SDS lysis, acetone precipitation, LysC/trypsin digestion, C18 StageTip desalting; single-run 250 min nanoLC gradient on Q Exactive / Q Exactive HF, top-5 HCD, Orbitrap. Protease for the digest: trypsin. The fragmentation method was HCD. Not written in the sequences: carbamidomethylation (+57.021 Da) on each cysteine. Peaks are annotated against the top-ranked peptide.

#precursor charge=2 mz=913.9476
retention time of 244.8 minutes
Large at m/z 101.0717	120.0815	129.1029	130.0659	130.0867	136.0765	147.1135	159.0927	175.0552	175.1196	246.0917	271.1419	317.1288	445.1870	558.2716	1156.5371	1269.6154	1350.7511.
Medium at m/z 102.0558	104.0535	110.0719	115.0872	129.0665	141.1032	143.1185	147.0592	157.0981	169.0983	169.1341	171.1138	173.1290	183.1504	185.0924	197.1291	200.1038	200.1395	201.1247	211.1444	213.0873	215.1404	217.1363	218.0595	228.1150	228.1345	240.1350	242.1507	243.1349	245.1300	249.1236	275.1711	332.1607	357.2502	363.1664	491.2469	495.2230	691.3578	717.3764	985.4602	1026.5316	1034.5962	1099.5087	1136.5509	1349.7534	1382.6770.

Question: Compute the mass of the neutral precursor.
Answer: 1825.881 Da, where the mass equals 2 times (m/z − 1.00728).

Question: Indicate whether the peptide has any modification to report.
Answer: Yes, it is modified: carbamylation on the N-terminus.

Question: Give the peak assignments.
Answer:
101.0717 → Q immonium
104.0535 → M immonium
129.1029 → y1-H2O
130.0867 → y1-NH3
136.0765 → Y immonium
143.1185 → internal IG-CO
147.0592 → a1
147.1135 → y1
171.1138 → internal IG
173.1290 → internal SL-CO
175.0552 → b1
197.1291 → internal LT-H2O
200.1038 → internal AQ
201.1247 → internal SL
215.1404 → internal LT
242.1507 → internal QI
246.0917 → b2
271.1419 → internal AAQ
275.1711 → y2
317.1288 → b3
445.1870 → b4
491.2469 → y4
558.2716 → b5
691.3578 → y6
985.4602 → y8
1099.5087 → y9
1156.5371 → y10
1269.6154 → y11

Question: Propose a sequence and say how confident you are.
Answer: [Carbamyl]-MAAQIIGNMYSLTDQK
Confidence: confident